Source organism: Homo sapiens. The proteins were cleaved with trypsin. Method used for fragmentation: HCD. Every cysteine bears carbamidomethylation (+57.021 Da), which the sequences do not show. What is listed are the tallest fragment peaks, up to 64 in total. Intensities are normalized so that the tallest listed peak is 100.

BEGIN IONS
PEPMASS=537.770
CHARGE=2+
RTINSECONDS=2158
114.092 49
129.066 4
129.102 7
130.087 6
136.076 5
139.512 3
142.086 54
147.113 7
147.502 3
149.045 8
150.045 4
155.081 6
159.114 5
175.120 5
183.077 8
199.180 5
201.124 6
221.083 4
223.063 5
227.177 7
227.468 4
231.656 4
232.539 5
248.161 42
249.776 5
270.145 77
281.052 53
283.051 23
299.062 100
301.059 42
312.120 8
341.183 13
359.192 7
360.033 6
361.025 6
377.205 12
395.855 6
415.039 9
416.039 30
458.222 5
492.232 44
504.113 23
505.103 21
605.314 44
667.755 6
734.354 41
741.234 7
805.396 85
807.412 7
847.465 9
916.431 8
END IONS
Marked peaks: 147.113: y1; 248.161: y2; 377.205: y3; 492.232: y4; 605.314: y5; 734.354: y6; 805.396: y7; 142.086: b1; 270.145: b2; 341.183: b3; 129.102: y1-H2O; 130.087: y1-NH3; 359.192: y3-H2O; 916.431: y8-NH3; 458.222: y8-H2O++; 114.092: a1
Candidates:
* (ac)-VQAELDETK, probability 99%
PTMs: acetylation on the N-terminus | Chemical formula: C45H75N11O19 | Monoisotopic mass: 1073.5241 Da | Share of listed intensity explained: 53% | Bond coverage: 8 of 8 | From protein: Synaptobrevin homolog YKT6 (YKT6, O15498) | Location: 142-150 | Species: Homo sapiens | Observed mass: 1073.525 Da | Stretches of unproven order: none